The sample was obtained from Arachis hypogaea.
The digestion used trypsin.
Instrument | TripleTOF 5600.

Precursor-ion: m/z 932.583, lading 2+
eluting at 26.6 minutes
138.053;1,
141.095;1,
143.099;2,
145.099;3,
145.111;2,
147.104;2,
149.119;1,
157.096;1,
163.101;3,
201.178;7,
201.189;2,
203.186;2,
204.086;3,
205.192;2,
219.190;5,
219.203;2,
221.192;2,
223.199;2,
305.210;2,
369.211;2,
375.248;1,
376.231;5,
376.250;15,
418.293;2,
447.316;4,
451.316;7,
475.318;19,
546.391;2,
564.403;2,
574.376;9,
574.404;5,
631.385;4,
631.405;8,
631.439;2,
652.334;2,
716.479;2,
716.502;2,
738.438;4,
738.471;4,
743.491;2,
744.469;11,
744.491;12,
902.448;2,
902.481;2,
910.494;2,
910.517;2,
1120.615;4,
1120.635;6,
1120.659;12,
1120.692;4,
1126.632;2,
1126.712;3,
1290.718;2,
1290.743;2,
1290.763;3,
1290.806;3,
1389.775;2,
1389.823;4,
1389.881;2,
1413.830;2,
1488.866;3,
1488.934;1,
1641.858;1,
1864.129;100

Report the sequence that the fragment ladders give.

Charge 2+ and m/z 932.583 put the neutral mass of the precursor at 1863.151 Da.

y-ion ladder, read starting at the C-terminus, from H2O plus a proton (19.018):
y1 451.316: +432.298 = K(+304.21)
y2 564.403: +113.087 = L/I
y4 738.471: +174.068 = perhaps S + S
y6 910.517: +172.046 = a gap consistent with D + G
y8 1120.659: +210.142 = a gap consistent with L/I + P
y10 1290.763: +170.104 = a gap consistent with A + V, or G + L/I
y11 1389.823: +99.060 = V
Whole peptide (MH+) minus the last y ion: 474.34 = a gap of unknown composition

b series (read from the N-terminus; start 1.007, a proton):
b1 376.250: +375.243 = A with the terminal +304.21
b2 475.318: +99.068 = V
b3 574.376: +99.058 = V
b4 631.405: +57.029 = G
b5 744.491: +113.086 = L/I
b? 1413.830: +669.339 = a gap of unknown composition
From the end of the b ladder to the whole peptide (MH+, less water): 432.32 = K(+304.21)

These singly charged ions give only part of the sequence: [+304.2054]-AVVGL<210.142><172.046><174.068>LK[+304.2054]. L = Leu or Ile.

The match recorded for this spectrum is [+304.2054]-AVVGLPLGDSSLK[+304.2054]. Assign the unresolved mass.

Gap 210.142 -> PL (210.137)
Gap 172.046 -> GD (172.048)
Gap 174.068 -> SS (174.064)
Peptide mass: 1863.129 Da (calculated).

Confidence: almost certain
Fragment annotation:
305.21: tag ion
376.25: b1
447.32: a2
451.32: y1
475.32: b2
546.39: a3
564.40: y2
574.38: b3
631.41: b4
738.47: y4
744.49: b5
910.52: y6
1120.66: y8
1290.76: y10
1389.82: y11
1413.83: b12
1488.87: y12
1864.13: prec